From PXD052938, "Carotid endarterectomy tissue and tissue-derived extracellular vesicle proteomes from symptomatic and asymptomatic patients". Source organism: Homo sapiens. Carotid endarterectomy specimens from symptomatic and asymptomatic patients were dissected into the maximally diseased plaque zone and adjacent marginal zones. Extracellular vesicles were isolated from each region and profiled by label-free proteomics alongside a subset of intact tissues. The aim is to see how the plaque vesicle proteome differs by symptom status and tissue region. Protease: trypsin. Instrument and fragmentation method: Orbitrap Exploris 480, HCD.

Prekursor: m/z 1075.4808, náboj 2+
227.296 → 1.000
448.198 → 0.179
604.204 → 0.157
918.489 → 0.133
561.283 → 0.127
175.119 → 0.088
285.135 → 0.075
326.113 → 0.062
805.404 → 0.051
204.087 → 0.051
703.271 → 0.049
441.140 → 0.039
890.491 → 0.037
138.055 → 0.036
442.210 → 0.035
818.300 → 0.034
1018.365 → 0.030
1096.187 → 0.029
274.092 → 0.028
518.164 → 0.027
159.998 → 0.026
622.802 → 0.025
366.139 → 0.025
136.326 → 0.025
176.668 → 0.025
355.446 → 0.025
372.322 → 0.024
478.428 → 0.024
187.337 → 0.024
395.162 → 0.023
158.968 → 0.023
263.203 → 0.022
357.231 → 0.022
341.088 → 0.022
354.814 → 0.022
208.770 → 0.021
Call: FHYLPFLPSTEDVYDC[+47.9847]R (fairly confident, 90%)
Modifications: trioxidation on C16; Monoisotopic mass: 2148.9463 Da; Explained intensity: 39%; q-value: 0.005; Source protein: HLA class II histocompatibility antigen, DR alpha chain (HLA-DRA, P01903); Residues: 173-189
Fragment ions:
- 175.119: y1
- 285.135: b2
- 326.113: y2
- 441.140: y3
- 448.198: b3
- 561.283: b4
- 604.204: y4
- 703.271: y5
- 805.404: b6
- 818.300: y6
- 890.491: a7
- 918.489: b7